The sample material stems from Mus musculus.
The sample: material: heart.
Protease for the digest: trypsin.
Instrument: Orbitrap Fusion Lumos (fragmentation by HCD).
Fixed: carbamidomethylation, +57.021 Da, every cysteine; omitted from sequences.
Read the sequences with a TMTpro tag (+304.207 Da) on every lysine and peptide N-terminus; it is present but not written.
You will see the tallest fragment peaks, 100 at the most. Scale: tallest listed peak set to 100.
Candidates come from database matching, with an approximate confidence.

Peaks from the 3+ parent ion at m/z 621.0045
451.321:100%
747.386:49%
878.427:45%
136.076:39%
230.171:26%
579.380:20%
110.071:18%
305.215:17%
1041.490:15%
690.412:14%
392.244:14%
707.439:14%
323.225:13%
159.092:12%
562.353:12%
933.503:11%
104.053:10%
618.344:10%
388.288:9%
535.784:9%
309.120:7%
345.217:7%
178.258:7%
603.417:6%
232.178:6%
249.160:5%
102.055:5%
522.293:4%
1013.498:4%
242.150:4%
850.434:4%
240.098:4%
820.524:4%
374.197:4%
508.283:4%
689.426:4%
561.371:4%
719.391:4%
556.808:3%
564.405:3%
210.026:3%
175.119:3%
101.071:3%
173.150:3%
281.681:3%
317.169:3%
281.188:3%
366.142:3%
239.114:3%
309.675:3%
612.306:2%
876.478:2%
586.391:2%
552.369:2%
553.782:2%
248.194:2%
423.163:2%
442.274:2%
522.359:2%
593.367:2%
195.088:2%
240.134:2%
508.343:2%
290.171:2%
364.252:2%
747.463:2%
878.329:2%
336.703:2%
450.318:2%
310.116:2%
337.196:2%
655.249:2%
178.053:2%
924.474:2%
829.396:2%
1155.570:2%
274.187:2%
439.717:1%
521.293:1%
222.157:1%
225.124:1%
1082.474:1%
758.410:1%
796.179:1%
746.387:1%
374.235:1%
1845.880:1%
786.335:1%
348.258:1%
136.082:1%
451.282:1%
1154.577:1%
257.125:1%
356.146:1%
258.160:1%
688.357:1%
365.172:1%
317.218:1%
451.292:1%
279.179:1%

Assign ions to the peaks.
451.321: y_1 | 747.386: b_4 | 878.427: b_5 | 136.076: Imm-Y | 579.380: y_2 | 305.215: intact tag | 1041.490: b_6 | 690.412: y_3-NH3 | 392.244: b_1 | 707.439: y_3 | 562.353: y_2-NH3 | 104.053: Imm-M | 618.344: b_3 | 102.055: Imm-E | 1013.498: a_6 | 242.150: internal IQ | 850.434: a_5 | 820.524: y_4 | 689.426: y_3-H2O | 561.371: y_2-H2O | 719.391: a_4 | 101.071: Imm-Q | 281.681: y_2-NH3^2+ | 364.252: a_1 | 1154.577: b_7 | 257.125: internal QQ | 356.146: internal PEE

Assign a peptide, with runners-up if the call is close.
1. SPEEMYIQQK: 99%

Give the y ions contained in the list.
y1, y2, y3 and y4.